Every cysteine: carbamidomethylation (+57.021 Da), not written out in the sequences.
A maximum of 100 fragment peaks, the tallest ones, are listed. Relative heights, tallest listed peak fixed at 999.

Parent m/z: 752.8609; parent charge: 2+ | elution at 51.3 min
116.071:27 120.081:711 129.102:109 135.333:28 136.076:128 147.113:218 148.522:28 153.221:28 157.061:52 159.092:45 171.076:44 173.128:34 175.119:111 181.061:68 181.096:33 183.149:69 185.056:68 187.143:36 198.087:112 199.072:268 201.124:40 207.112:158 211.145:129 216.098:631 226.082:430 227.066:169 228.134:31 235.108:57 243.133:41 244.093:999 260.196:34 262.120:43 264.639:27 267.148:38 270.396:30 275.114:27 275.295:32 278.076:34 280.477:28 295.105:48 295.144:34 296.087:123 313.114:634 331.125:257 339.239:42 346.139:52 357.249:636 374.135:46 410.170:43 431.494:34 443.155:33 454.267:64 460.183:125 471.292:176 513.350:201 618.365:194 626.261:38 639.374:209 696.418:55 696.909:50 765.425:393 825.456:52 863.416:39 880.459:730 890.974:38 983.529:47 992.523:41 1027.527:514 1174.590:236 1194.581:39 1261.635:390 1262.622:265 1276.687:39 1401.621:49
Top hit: NESFFN[Deamidated]FFNPLK
Posterior probability: 99%
Modified residues: deamidation on N6; Elemental formula: C73H97N15O20; Error: +2.5 ppm; Matched intensity: 74%; Backbone bonds with an ion: 10 of 11; Source protein: Nucleosome assembly protein 1-like 4 (NAP1L4, Q99733); Residues the ladder does not order: N1-E2
Peak identities: 120.081 = Imm-F; 129.102 = y_1-H2O+; 147.113 = y_1+; 183.149 = internal-PL-CO; 207.112 = internal-SF-CO; 211.145 = internal-PL; 216.098 = a_2+; 226.082 = b_2-H2O+; 227.066 = b_2-NH3+; 235.108 = internal-SF; 244.093 = b_2+; 260.196 = y_2+; 262.120 = internal-FN; 267.148 = internal-FF-CO; 295.144 = internal-FF; 313.114 = b_3-H2O+; 331.125 = b_3+; 339.239 = y_3-H2O+; 357.249 = y_3+; 410.170 = internal-FFN[Deamidated]; 454.267 = y_4-NH3+; 460.183 = b_4-H2O+; 471.292 = y_4+; 618.365 = y_5+; 765.425 = y_6+; 880.459 = y_7+; 1027.527 = y_8+; 1174.590 = y_9+; 1261.635 = y_10+

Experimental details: The sample was taken from Homo sapiens. Conditions of this sample: run type: fraction series; strain: Hep3B; material: cells; health: hepatocellular carcinoma; method: Q Exactive, data-dependent LC-MS/MS; fraction: fraction 14. Ions fragmented via HCD.